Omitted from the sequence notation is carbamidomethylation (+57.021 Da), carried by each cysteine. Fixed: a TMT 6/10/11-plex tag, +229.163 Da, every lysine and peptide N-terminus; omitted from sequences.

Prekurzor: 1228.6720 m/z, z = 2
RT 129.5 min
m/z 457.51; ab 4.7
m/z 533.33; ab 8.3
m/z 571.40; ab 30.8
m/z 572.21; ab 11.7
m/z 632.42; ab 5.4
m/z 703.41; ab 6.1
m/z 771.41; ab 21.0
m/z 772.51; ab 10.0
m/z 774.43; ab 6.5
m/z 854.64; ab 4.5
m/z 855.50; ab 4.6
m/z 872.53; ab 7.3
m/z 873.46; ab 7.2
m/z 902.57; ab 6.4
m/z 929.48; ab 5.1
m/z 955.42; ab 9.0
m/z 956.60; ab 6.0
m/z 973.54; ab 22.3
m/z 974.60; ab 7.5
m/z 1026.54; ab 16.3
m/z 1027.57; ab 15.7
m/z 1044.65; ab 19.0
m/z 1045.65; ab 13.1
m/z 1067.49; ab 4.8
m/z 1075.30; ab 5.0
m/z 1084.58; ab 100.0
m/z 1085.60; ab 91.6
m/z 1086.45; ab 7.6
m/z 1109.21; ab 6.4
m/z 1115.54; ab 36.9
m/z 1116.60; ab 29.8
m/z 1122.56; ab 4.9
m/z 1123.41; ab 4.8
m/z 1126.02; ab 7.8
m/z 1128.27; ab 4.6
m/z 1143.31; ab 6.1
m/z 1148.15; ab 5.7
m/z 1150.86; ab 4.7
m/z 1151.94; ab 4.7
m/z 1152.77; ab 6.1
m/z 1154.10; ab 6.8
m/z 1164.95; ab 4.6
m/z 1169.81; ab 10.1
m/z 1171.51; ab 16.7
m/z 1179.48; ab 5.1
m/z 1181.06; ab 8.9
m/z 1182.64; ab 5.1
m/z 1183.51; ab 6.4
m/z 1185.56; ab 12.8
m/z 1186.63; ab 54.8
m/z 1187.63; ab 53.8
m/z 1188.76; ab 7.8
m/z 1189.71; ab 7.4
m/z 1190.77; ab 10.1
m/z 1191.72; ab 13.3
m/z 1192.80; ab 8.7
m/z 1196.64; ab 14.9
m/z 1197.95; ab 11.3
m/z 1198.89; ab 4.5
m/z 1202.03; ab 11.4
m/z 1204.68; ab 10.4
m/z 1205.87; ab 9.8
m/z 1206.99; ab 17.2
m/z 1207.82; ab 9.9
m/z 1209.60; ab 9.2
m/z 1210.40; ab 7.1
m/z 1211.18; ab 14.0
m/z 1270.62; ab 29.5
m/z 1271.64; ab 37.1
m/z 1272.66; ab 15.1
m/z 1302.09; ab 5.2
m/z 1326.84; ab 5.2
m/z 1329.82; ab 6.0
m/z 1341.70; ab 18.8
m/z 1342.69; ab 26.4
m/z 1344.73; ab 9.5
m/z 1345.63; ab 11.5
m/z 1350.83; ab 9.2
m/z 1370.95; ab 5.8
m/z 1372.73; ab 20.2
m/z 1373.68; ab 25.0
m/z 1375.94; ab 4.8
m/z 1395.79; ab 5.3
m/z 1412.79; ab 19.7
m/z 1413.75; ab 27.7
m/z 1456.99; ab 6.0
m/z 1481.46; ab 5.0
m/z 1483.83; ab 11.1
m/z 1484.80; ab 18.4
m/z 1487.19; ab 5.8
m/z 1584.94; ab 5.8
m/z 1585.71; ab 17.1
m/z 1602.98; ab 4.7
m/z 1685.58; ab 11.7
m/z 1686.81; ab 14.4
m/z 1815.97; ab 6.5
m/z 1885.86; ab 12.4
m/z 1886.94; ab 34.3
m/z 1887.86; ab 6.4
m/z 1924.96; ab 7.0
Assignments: 533.33 is y5, 632.42 is y6 +V, 703.41 is y7 +A, 774.43 is y8 +A, 873.46 is y9 +V, 1084.58 is y11 +PN, 1270.62 is y12 +W, 1341.70 is y13 +A, 1412.79 is y14 +A, 1483.83 is y15 +A, 1584.94 is y16 +T, 1885.86 is y19 +AET, 571.40 is b3 +LID, 771.41 is b5 +AE, 872.53 is b6 +T, 973.54 is b7 +T, 1044.65 is b8 +A, 1115.54 is b9 +A, 1186.63 is b10 +A, 1372.73 is b11 +W, 1067.49 is y11-NH3, 1395.79 is y14-NH3, 955.42 is b7-H2O, 1026.54 is b8-H2O, 1344.73 is a11, 572.21 is b3 isotope, 772.51 is b5 isotope, 956.60 is b7-H2O isotope, 974.60 is b7 isotope, 1045.65 is b8 isotope, 1116.60 is b9 isotope
Best match: LIDAETTAAAWPNVAAVSITGR, almost certain
PTMs: only the fixed ones | Formula: C106[13C]4H179N28[15N]O34 | Theoretical neutral mass: 2455.3274 Da | Precursor error: +0.8 ppm | Share of listed intensity explained: 41% | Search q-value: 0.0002 | From protein: Triokinase/FMN cyclase (TKFC, Q3LXA3) | Protein positions: 326-347 | Taxon: Homo sapiens

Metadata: Species sampled: Homo sapiens. The sample: fraction: 17. Proteolysis: trypsin. Fragmentation was carried out by CID, with Orbitrap Fusion Lumos as the instrument. The fragment scans are low resolution (about ±0.5 m/z).